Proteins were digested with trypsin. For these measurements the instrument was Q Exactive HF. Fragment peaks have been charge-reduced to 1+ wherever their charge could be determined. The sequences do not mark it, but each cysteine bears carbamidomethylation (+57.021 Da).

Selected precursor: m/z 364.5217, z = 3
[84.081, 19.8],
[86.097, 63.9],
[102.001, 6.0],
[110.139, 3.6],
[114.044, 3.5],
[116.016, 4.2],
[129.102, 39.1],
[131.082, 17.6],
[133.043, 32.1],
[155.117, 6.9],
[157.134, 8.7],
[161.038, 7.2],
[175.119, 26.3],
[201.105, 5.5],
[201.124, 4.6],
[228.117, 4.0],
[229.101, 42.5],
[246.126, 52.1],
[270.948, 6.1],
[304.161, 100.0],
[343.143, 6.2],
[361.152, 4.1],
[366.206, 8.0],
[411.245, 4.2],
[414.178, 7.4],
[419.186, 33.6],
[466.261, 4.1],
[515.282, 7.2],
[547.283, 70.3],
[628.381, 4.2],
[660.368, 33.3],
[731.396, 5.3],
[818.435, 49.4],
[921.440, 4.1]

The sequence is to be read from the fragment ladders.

The precursor is at m/z 364.5217, its charge is 3+, and its neutral mass is 1090.543 Da.

y series, read from the C-terminus, starting from water plus a proton (19.018):
y1 175.119: +156.101 = R
y2 304.161: +129.042 = E
y3 419.186: +115.025 = D
y4 547.283: +128.097 = K
y5 660.368: +113.085 = L/I
y6 731.396: +71.028 = A
y7 818.435: +87.039 = S
The whole peptide (MH+) lies 273.12 above the last y ion, matching tentatively C(+57.02) + L/I, or S + W, order unknown

Combined: {273.12}SALKDER. These steps give only the mass of each gap. Each L may be isoleucine.

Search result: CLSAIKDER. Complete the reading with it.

273.12: C(+57.02)L, 273.115 by calculation
Calculated mass 1090.544 Da; observed 1090.543 Da.

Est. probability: 0.99
Labelled peaks:
y1: 175.119
y2: 304.161
y3: 419.186
y4: 547.283
y5: 660.368
y6: 731.396
y6^2+: 366.206
y7: 818.435
y8^2+: 466.261
b3: 361.152
b3-18: 343.143
b4-18: 414.178
a1: 133.043
a2: 246.126
int LS: 201.124
immonium K-17: 84.081
immonium L/I: 86.097